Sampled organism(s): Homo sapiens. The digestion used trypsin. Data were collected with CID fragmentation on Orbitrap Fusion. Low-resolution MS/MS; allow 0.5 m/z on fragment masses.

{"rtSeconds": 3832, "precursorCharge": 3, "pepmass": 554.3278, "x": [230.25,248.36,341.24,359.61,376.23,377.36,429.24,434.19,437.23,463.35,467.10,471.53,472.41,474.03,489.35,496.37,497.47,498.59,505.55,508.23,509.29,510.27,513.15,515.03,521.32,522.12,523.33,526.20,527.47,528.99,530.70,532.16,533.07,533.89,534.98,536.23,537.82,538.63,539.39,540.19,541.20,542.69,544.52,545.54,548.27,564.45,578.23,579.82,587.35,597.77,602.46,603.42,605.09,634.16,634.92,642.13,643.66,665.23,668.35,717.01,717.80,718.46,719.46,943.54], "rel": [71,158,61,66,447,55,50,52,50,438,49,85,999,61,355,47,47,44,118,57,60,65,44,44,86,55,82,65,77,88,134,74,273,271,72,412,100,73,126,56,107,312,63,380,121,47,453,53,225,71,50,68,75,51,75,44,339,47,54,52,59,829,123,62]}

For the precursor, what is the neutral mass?
Applying (m/z − 1.00728) × 3 yields 1659.962 Da.

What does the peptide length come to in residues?
10 residues long.

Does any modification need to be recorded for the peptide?
Yes. Reportable: a TMT 6/10/11-plex tag on the N-terminus, acetylation on K9 and a TMT 6/10/11-plex tag on K10.

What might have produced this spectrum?
(+229.16)-EVFIPQDGK(+42.01)K(+229.16)
Reliability: 99%

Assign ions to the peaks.
y1 376.23
y1 M+1 377.36
b6-H2O²⁺ or y6-H2O²⁺ 463.35
y6²⁺ or b6²⁺ 472.41
y7²⁺ 528.99
b3-H2O 587.35
y8²⁺ 602.46
y3 603.42
b9²⁺ 643.66
y4 or b4 718.46

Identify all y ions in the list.
y1, y3, y7 and y8.

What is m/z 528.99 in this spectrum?
For m/z 528.99, the assignment is y7²⁺: the last 7 residues (IPQDGKK), charge 2+.

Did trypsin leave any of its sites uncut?
It has none.

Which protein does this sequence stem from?
Cysteine--tRNA ligase, cytoplasmic (CARS1, P49589), residues 40 to 49.